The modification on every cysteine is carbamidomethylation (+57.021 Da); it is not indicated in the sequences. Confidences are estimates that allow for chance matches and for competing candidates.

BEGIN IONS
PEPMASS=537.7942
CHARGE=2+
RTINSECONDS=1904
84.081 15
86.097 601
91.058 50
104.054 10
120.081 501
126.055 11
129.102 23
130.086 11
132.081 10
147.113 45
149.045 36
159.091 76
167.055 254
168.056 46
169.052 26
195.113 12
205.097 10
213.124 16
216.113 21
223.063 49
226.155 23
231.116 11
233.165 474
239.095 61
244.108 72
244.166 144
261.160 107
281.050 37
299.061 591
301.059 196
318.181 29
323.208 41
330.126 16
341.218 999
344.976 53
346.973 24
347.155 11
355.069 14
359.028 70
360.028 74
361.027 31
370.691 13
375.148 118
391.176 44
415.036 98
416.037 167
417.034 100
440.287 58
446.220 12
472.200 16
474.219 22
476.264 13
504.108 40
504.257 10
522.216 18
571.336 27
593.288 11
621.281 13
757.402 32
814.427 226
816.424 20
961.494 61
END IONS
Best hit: LFGWMVPPK [0.99]
Mods: none
Chemical formula: C54H79N11O10S
Calculated monoisotopic mass: 1073.5732 Da
Mass error: +0.6 ppm
Matched intensity: 64%
Backbone bonds with an ion: 8 of 8
Source protein: Delta(24)-sterol reductase (DHCR24, Q15392)
Location: 354-362
Taxon: Homo sapiens
Stretches of unproven order: none
Labelled peaks:
84.081  imm K-NH3
86.097  imm L/I
104.054  imm M
120.081  imm F
129.102  y1-H2O
130.086  y1-NH3
147.113  y1
159.091  imm W
195.113  int(PP)
205.097  int(FG)
216.113  int(GW-CO)
226.155  y2-H2O
231.116  int(MV)
233.165  a2
244.108  int(GW)
244.166  y2
261.160  b2
318.181  b3
323.208  y3-H2O
341.218  y3
370.691  y6-NH3^2+
375.148  int(GWM)
391.176  int(FGW)
440.287  y4
474.219  int(GWMV)
476.264  a4
504.257  b4
522.216  int(FGWM)
757.402  y6
814.427  y7
961.494  y8

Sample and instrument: Sample origin: Homo sapiens. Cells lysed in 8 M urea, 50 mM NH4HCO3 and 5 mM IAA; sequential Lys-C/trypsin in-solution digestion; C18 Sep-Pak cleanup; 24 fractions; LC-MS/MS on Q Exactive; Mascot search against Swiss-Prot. Precursor fragmentation: HCD.